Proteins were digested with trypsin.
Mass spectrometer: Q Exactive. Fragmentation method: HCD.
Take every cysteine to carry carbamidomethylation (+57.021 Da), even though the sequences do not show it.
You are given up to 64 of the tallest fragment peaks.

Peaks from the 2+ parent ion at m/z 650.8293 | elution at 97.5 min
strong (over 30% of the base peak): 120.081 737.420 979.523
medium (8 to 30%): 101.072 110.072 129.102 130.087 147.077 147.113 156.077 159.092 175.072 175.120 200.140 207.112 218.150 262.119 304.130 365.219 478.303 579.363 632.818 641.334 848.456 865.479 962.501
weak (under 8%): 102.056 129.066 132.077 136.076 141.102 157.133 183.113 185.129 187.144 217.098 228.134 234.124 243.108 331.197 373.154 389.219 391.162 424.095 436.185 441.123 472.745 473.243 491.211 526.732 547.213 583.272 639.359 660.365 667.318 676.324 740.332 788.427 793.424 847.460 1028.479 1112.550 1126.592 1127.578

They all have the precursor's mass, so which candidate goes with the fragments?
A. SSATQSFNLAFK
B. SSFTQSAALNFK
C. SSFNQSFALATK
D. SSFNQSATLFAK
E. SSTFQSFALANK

Answer: D
Matches (b and y ions) = 5 for A, 4 for B, 7 for C, 10 for D and 3 for E.

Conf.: high, 99%
Peak assignments: 120.08 -> imm F, 737.42 -> y7, 979.52 -> y9, 865.48 -> y8, 147.11 -> y1, 365.22 -> y3, 218.15 -> y2, 262.12 -> int FN, 304.13 -> b3-H2O, 129.10 -> y1-H2O, 848.46 -> y8-NH3, 200.14 -> y2-H2O, 101.07 -> imm Q, 962.50 -> y9-NH3, 130.09 -> y1-NH3, 175.07 -> b2, 147.08 -> a2, 478.30 -> y4, 436.19 -> b4, 243.11 -> int NQ, 1126.59 -> y10, 234.12 -> int FN-CO, 547.21 -> b5-NH3